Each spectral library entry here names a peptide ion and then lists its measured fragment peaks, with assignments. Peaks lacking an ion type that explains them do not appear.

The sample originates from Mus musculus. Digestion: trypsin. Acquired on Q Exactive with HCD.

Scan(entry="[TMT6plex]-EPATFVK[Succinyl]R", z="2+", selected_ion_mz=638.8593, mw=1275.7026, peakList=[(102.056, 0.033, "Imm-E"), (112.087, 0.059, "Imm-R-NH3"), (120.081, 0.122, "Imm-F"), (157.108, 0.029, "y1-H2O"), (158.092, 0.126, "y1-NH3"), (175.119, 0.571, "y1"), (230.170, 1.000, "tag ion"), (252.134, 0.035, "internal PAT-H2O"), (270.145, 0.042, "internal PAT"), (331.218, 0.445, "a1"), (359.212, 0.602, "b1"), (386.203, 0.070, "y2-NH3"), (417.213, 0.063, "internal PATF"), (516.282, 0.041, "internal PATFV"), (527.303, 0.048, "b3"), (610.338, 0.061, "b4-H2O"), (628.350, 0.124, "b4"), (747.425, 0.034, "a5"), (757.406, 0.032, "b5-H2O"), (775.417, 0.166, "b5"), (874.484, 0.121, "b6"), (901.484, 0.037, "y7-NH3"), (918.504, 0.244, "y7")])
Estimated confidence: 0.90

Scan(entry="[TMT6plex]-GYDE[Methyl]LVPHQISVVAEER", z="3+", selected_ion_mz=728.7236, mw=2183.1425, peakList=[(110.072, 0.477, "Imm-H"), (112.087, 0.045, "Imm-R-NH3"), (158.093, 0.069, "y1-NH3"), (175.119, 0.380, "y1"), (197.129, 0.032, "internal VP"), (207.124, 0.261, "internal PH-CO"), (217.109, 0.044, "y3^2"), (230.171, 0.347, "tag ion"), (235.119, 1.000, "internal PH"), (266.125, 0.131, "internal HQ"), (287.136, 0.057, "y2-NH3"), (287.192, 0.054, "b1"), (304.162, 0.405, "y2"), (363.178, 0.200, "internal PHQ"), (422.260, 0.050, "a2"), (450.255, 0.054, "b2"), (504.242, 0.067, "y4"), (565.283, 0.951, "b3"), (584.312, 0.033, "y10^2"), (603.311, 0.077, "y5"), (641.836, 0.061, "b9^2"), (680.342, 0.037, "a4"), (702.378, 0.070, "y6"), (708.341, 0.955, "b4"), (789.412, 0.311, "y7"), (793.430, 0.239, "a5"), (821.425, 0.890, "b5"), (892.499, 0.117, "a6"), (902.495, 0.390, "y8"), (920.494, 0.549, "b6"), (1012.544, 0.060, "y9-H2O"), (1013.532, 0.139, "y9-NH3"), (1030.554, 0.244, "y9"), (1167.615, 0.060, "y10"), (1264.666, 0.096, "y11"), (1265.668, 0.096, "y11 isotope")])
Estimated confidence: 0.90